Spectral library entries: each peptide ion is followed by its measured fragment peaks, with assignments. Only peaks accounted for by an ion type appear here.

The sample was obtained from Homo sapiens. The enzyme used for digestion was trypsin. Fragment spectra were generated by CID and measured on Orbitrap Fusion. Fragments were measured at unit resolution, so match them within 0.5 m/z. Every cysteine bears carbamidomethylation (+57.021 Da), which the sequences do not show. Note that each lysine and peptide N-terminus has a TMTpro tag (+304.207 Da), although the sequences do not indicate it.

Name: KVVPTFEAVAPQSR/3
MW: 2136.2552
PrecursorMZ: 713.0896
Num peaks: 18
369.31 14 b1²⁺
418.78 38 b2²⁺
468.39 100 b3²⁺
487.24 10 y4
558.39 8 y5
559.34 4 y5 13C
567.55 11 b5²⁺
641.07 10 b6²⁺
657.40 8 y6
728.43 12 y7
740.91 20 b8²⁺
790.65 23 b9²⁺
826.25 19 b10²⁺
857.43 11 y8
858.29 4 y8 13C
1004.37 5 y9
1202.56 51 y11
1203.66 32 y11 13C
Chance of being right: 99%

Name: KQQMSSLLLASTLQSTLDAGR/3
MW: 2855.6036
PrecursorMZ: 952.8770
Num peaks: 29
303.19 6 y3
418.24 7 y4
531.15 9 y5 or y10²⁺
563.09 6 b4²⁺
606.61 9 b5²⁺
632.41 9 y6
649.85 9 b6²⁺
706.82 57 b7²⁺
719.44 23 y7
720.44 8 y7 13C
763.25 100 b8²⁺
819.81 94 b9²⁺
830.50 10 y8-NH3
847.48 28 y8
848.53 11 y8 13C
855.33 99 b10²⁺
932.91 9 y18²⁺
960.57 15 y9
996.88 36 y19²⁺
1061.68 19 y10
1062.68 13 y10 13C
1069.99 38 b14²⁺
1113.50 21 b15²⁺
1148.74 36 y11
1211.68 14 b5
1219.67 23 y12
1332.80 16 y13
1342.02 8 b20²⁺
1445.93 7 y14
Chance of being right: 99%

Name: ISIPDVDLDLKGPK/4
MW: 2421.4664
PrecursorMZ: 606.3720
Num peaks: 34
274.65 36 y2²⁺
303.40 16 y3²⁺
418.24 6 b1
433.26 6 y1-H2O
451.31 100 y1
452.22 13 y1 13C
465.38 27 b6²⁺
505.33 3 b2
519.54 67 y4²⁺
522.63 31 b7²⁺
548.41 100 y2
549.38 15 y2 13C
570.25 17 y10³⁺ or b8-H2O²⁺
575.98 27 y5²⁺
579.45 71 b8²⁺
587.35 18 y3-H2O
618.36 85 b3
619.43 31 b3 13C
628.10 9 b9-H2O²⁺
637.13 67 b9²⁺
684.39 12 b10-H2O²⁺
693.58 71 b10²⁺
747.45 10 y8²⁺
830.61 6 b5
831.58 4 b5 13C
903.27 5 y11²⁺
909.70 36 b11²⁺
929.52 20 b6
930.70 4 b6 13C
937.91 36 b12²⁺
1044.59 22 b7
1045.55 11 b7 13C
1272.67 11 b9
1273.74 6 b9 13C
Chance of being right: 99%